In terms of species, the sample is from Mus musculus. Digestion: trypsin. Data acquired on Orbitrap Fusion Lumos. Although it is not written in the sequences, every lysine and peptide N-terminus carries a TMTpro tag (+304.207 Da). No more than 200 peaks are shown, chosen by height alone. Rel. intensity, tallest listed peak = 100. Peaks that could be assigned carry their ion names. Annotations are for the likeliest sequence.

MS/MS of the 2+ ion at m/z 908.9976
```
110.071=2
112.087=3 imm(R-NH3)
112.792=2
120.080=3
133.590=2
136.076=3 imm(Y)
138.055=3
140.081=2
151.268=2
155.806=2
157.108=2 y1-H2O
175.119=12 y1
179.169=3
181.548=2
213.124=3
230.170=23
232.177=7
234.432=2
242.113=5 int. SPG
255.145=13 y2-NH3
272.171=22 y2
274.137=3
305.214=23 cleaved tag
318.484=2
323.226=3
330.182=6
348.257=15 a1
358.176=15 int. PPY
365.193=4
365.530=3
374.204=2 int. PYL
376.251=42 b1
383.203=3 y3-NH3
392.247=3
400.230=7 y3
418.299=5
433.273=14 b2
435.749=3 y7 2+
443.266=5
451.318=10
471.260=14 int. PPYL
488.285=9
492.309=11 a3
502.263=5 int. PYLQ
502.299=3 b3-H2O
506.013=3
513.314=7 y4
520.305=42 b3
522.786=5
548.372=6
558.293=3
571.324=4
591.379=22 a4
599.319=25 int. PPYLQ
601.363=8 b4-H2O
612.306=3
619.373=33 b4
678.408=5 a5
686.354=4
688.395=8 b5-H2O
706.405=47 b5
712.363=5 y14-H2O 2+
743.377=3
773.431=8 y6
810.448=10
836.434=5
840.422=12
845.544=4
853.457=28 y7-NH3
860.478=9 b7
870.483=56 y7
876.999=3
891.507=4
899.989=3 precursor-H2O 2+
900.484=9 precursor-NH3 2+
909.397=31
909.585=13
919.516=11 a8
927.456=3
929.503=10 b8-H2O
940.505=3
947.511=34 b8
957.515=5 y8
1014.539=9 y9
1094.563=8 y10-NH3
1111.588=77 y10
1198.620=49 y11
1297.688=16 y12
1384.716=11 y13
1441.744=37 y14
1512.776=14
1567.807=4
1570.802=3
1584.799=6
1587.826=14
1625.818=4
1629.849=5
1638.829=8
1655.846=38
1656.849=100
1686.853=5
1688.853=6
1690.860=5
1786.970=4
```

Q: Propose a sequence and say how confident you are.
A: {"AGSVSPGSPPYLQPR": "99%"}

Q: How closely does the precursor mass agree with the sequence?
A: That is an error of +0.1 ppm, since the calculated m/z is 908.9975.